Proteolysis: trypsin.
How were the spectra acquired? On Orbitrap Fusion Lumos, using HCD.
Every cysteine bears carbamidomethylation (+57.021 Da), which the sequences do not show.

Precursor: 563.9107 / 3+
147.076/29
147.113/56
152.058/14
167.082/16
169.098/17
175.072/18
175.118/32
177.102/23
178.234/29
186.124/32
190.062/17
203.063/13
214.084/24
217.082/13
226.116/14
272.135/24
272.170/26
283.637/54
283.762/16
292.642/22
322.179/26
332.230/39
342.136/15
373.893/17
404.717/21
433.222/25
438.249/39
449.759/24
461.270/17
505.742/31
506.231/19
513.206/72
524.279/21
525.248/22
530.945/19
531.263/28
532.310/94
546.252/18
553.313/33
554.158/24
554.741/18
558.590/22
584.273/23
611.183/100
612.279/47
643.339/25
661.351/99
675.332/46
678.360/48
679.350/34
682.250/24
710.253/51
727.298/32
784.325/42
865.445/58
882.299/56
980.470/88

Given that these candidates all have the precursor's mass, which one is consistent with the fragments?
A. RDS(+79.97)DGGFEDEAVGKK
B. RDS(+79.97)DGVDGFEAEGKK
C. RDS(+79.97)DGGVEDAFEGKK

Answer: B, RDS(+79.97)DGVDGFEAEGKK. Tally of matched b and y ions: 5 for A, 14 for B and 6 for C.

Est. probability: 99%
Fragment assignments: 147.113 [y1], 332.230 [y3], 461.270 [y4], 532.310 [y5], 661.351 [y6], 404.717 [y7²⁺], 865.445 [y8], 433.222 [y8²⁺], 980.470 [y9], 272.135 [b2], 554.158 [b4], 611.183 [b5], 710.253 [b6], 882.299 [b8], 643.339 [y6-H2O], 322.179 [y6-H2O²⁺], 531.263 [y10-H2O²⁺], 513.206 [b5-H3PO4], 612.279 [b6-H3PO4], 727.298 [b7-H3PO4], 784.325 [b8-H3PO4], 186.124 [internal-GK]